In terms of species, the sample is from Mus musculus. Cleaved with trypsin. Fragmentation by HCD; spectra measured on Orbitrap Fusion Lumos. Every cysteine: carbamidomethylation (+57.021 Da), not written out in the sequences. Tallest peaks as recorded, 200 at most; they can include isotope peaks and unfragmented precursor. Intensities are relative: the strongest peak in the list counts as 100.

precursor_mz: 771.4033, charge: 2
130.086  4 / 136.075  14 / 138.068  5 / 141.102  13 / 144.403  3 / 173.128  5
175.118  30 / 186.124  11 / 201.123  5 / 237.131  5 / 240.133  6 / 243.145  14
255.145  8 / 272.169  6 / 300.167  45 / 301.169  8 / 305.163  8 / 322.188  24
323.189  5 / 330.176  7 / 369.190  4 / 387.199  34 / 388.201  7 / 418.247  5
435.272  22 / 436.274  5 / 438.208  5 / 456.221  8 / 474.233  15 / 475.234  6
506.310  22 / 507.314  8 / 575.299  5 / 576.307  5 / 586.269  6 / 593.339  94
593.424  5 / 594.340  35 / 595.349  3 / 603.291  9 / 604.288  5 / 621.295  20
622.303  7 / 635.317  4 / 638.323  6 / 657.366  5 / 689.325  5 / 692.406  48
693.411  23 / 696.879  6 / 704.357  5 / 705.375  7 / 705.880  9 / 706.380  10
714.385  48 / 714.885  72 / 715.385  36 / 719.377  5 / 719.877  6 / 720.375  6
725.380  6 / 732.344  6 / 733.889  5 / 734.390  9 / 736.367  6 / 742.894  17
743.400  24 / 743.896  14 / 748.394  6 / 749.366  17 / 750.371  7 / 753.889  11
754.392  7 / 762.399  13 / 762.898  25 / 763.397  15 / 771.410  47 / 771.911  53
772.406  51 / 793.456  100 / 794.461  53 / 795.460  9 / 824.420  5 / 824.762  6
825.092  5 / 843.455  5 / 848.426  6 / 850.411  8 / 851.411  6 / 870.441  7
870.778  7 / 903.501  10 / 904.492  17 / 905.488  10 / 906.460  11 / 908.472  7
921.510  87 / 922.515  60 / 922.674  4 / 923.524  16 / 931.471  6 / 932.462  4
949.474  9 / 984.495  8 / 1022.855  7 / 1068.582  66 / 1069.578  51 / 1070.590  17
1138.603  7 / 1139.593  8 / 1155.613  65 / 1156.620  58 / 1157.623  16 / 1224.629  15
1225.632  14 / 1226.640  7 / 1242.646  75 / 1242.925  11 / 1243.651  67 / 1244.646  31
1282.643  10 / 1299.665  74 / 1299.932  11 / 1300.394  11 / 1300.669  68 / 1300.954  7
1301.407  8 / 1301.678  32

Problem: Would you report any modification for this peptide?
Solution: Yes, as follows: a diglycine remnant of ubiquitin on K1.

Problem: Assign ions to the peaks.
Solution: 175.12 y1 +R, 322.19 y2 +F, 435.27 y3 +L, 506.31 y4 +A, 593.34 y5 +S, 692.41 y6 +V, 793.46 y7 +T, 921.51 y8 +Q, 1068.58 y9 +F, 1155.61 y10 +S, 1242.65 y11 +S, 1299.67 y12 +G, 300.17 b2 +K[GG]G, 387.20 b3 +S, 474.23 b4 +S, 621.30 b5 +F, 749.37 b6 +Q, 850.41 b7 +T, 949.47 b8 +V, 305.16 y2-NH3, 418.25 y3-NH3, 576.31 y5-NH3, 903.50 y8-H2O, 904.49 y8-NH3, 1138.60 y10-NH3, 1224.63 y11-H2O, 1282.64 y12-NH3, 369.19 b3-H2O, 456.22 b4-H2O, 603.29 b5-H2O, 931.47 b8-H2O, 932.46 b8-NH3, 272.17 a2, 762.40 precursor-H2O++, 762.90 precursor-NH3++, 771.41 precursor++, 173.13 int. TV-CO, 201.12 int. TV, 301.17 b2 iso1, 323.19 y2 iso1, 388.20 b3 iso1, 436.27 y3 iso1, 475.23 b4 iso1, 507.31 y4 iso1, 594.34 y5 iso1, 622.30 b5 iso1, 693.41 y6 iso1, 750.37 b6 iso1, 763.40 precursor-NH3++ iso1, 771.91 precursor++ iso1, 772.41 precursor++ iso2, 794.46 y7 iso1, 795.46 y7 iso2, 851.41 b7 iso1, 905.49 y8-NH3 iso1, 922.52 y8 iso1, 923.52 y8 iso2, 1069.58 y9 iso1, 1070.59 y9 iso2, 1156.62 y10 iso1, 1157.62 y10 iso2, 1225.63 y11-H2O iso1, 1226.64 y11-H2O iso2, 1243.65 y11 iso1, 1244.65 y11 iso2, 1300.67 y12 iso1, 1301.68 y12 iso2

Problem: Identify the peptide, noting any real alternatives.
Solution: K[GG]GSSFQTVSALFR
How sure: 0.90